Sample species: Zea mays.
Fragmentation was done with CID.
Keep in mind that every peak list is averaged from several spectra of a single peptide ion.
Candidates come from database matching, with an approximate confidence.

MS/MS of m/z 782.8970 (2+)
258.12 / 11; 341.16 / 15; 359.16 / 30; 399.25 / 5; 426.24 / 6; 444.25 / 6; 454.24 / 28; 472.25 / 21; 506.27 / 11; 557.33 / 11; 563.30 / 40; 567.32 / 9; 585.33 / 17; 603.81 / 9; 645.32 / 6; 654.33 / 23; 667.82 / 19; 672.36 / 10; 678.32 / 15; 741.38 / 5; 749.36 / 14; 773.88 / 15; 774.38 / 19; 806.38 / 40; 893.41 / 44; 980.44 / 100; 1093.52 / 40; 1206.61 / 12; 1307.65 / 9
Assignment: AWTLLSSGADGPPHR, probability 0.99
Molecular formula: C69H105N21O21
Theoretical neutral mass: 1563.7794 Da
Intensity explained: 95%
Order not fixed by the main ion series: A1-W2, P12-R15
Explained peaks: b2 (258.12) | b3-H2O (341.16) | b3 (359.16) | a4 (444.25) | b4-H2O (454.24) | b4 (472.25) | y4 (506.27) | a5 (557.33) | y5 (563.30) | b5-H2O (567.32) | b5 (585.33) | y12^2+ (603.81) | y13-H2O^2+ (645.32) | y13^2+ (654.33) | b6 (672.36) | y6 (678.32) | b7-H2O (741.38) | y7 (749.36) | prec-H2O^2+ (773.88) | prec-NH3^2+ (774.38) | y8 (806.38) | y9 (893.41) | y10 (980.44) | y11 (1093.52) | y12 (1206.61) | y13 (1307.65)